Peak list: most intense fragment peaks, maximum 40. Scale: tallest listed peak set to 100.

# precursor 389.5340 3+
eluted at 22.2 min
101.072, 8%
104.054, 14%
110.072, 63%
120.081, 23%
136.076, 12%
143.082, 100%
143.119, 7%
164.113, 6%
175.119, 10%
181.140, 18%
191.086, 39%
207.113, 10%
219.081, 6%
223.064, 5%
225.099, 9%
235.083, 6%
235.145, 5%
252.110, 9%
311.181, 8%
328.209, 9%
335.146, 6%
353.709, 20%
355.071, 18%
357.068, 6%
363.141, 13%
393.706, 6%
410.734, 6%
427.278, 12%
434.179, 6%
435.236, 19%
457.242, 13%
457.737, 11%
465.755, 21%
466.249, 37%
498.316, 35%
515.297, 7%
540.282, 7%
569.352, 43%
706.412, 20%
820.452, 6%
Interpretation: SMQNHAAVFR[+6.0201] [0.99]
Molecular formula: C43[13C]6H77N17O14S
Monoisotopic mass: 1165.5758 Da
Share of listed intensity explained: 73%
Stretches of unproven order: none
Peak annotations:
  101.072 immonium Q
  104.054 immonium M
  110.072 immonium H
  120.081 immonium F
  143.082 int AA
  164.113 y1-NH3
  181.140 y1
  191.086 a2
  219.081 b2
  252.110 int NH
  311.181 y2-NH3
  328.209 y2
  335.146 b6(2+)
  353.709 y6(2+)
  410.734 y7(2+)
  427.278 y3
  466.249 y8-NH3(2+)
  498.316 y4
  540.282 y9(2+)
  569.352 y5
  706.412 y6
  820.452 y7

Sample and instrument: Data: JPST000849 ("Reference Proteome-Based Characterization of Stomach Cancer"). Biological source: Homo sapiens. Conditions of this sample: strain: SNU-16; material: cells; health: stomach cancer; fraction: fraction 6. Cleaved with trypsin. Acquired on Q Exactive with HCD.